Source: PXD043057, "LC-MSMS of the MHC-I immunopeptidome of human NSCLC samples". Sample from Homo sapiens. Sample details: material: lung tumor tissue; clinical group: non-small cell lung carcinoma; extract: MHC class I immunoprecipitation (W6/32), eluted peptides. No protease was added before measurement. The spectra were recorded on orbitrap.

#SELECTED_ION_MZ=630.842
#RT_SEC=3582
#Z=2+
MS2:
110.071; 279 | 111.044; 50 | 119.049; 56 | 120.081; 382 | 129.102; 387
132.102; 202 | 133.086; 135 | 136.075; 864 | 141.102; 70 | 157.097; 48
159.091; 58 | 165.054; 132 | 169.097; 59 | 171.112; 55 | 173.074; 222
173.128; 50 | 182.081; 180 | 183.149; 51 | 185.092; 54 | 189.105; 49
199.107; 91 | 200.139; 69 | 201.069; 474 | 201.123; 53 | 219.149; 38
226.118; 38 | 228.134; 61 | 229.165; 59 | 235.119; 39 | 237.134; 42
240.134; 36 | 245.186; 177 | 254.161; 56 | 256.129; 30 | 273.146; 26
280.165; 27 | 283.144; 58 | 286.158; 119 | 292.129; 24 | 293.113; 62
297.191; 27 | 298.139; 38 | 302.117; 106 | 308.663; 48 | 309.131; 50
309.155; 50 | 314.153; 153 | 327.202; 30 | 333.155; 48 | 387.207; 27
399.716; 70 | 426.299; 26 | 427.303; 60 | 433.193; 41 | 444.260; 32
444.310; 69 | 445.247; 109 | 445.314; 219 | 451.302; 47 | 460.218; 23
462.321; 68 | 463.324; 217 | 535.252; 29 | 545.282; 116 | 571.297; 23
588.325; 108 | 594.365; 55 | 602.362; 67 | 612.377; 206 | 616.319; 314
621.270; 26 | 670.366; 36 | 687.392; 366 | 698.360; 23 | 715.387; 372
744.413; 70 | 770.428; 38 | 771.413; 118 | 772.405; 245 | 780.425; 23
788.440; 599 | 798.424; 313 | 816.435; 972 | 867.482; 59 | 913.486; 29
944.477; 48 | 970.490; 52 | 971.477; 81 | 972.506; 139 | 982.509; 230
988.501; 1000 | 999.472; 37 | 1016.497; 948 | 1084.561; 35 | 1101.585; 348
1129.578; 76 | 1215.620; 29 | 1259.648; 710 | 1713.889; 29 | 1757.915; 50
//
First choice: RPYQAVTPCIL (prob. 99%)
Modifications: none; Chemical formula: C57H93N15O15S; Calculated monoisotopic mass: 1259.6696 Da; Intensity explained: 51%; Protein match: Protein TASOR 2 (TASOR2, Q5VWN6); Protein positions: 1415-1425; Precursor neutral mass: 1259.669 Da; Order taken from the database: R1-P2, Y3-Q4
Ions assigned:
y1 +L: 132.102
y2 +I: 245.186
y4 +PC: 445.247
b2 +RP: 254.161
b4 +YQ: 545.282
b5 +A: 616.319
b5²⁺: 308.663
b6 +V: 715.387
b7 +T: 816.435
b8 +P: 913.486
b9 +C: 1016.497
b10 +I: 1129.578
b2-NH3: 237.134
b6-NH3: 698.360
b7-H2O: 798.424
b7-H2O²⁺: 399.716
b9-NH3: 999.472
a5: 588.325
a6: 687.392
a7: 788.440
a9: 988.501
a10: 1101.585
int(TPC): 302.117
int(PCI): 314.153
int(PYQA): 460.218
immonium Y: 136.075